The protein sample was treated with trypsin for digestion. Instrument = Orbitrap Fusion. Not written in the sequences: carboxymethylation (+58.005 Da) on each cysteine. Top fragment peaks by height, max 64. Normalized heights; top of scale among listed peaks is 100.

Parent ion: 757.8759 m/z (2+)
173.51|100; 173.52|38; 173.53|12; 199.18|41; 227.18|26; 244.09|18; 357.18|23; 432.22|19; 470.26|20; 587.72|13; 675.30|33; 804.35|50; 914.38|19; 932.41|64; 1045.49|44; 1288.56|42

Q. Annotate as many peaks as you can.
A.
ion	m/z
y3	432.22
y5	675.30
y6	804.35
y7	932.41
y8	1045.49
y10	1288.56
b2	227.18
b4	470.26
a2	199.18
int(DQ)	244.09
int(LDQ)	357.18

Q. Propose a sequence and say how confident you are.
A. LLDQIQENEQER
Chance of being right: 99%
Alternative assignments: none in contention

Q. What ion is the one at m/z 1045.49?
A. What appears at m/z 1045.49 is y8, namely the last 8 residues (IQENEQER), charge 1+.